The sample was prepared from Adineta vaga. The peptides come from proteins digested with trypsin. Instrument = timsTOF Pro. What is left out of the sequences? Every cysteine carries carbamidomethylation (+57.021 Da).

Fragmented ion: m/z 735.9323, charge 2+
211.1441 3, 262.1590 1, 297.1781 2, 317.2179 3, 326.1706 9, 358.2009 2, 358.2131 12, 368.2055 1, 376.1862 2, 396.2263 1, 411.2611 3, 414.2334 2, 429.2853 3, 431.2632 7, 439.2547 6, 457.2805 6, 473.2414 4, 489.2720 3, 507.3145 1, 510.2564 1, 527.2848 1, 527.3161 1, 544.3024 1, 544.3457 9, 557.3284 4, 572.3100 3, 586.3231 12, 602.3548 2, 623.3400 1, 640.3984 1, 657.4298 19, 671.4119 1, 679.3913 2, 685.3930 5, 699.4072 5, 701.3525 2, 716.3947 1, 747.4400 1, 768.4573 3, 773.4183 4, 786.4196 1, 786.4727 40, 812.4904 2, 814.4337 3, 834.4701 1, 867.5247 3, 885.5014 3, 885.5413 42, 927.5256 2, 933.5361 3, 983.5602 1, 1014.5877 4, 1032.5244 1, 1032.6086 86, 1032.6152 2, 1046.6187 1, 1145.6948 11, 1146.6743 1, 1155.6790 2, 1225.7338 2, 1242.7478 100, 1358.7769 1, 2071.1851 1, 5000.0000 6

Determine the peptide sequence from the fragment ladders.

From precursor m/z 735.9323 and charge 2+, the neutral mass comes to 1469.850 Da.

y series, read from the C-terminus, beginning at water plus a proton (19.018):
y? 317.2179: +298.2001 = a gap of unknown composition
y? 431.2632: +114.0453 = N
y? 544.3457: +113.0825 = L/I
y? 657.4298: +113.0841 = L/I
y? 786.4727: +129.0429 = E
y? 885.5413: +99.0686 = V
y? 1032.6086: +147.0673 = F
y? 1145.6948: +113.0862 = L/I
y? 1242.7478: +97.0530 = P
Last y -> MH+ (whole peptide): 228.11 = maybe D + L/I, or E + V, or M + P; order not shown

b series, read from the N-terminus, beginning at a proton (1.007):
b? 326.1706: +325.1633 = a gap of unknown composition
b? 439.2547: +113.0841 = L/I
b? 586.3231: +147.0684 = F
b? 685.3930: +99.0699 = V
b? 814.4337: +129.0407 = E
b? 927.5256: +113.0919 = L/I

The steps fix (228.11 Da)PLFVELLN(298.2001 Da), where a mass stands for residues that they leave open. L = Leu or Ile.

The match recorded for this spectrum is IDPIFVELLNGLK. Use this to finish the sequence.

ID weighs 228.111, for the gap of 228.11.
GLK weighs 298.200, for the gap of 298.2001.
Calculated mass 1469.849 Da; observed 1469.850 Da.

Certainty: 99%
Peak annotations: 211.14: int(PI), 317.22: y3, 326.17: b3, 358.21: int(PIF), 376.19: int(FVE), 411.26: a4, 414.23: y4-NH3, 431.26: y4, 439.25: b4, 457.28: int(PIFV), 473.24: int(DPIF), 489.27: int(IFVE), 527.32: y5-NH3, 544.35: y5, 586.32: b5, 640.40: y6-NH3, 657.43: y6, 679.39: y12^2, 685.39: b6, 699.41: int(PIFVEL), 768.46: y7-H2O, 786.47: y7, 814.43: b7, 867.52: y8-H2O, 885.54: y8, 927.53: b8, 1032.61: y9, 1145.69: y10, 1242.75: y11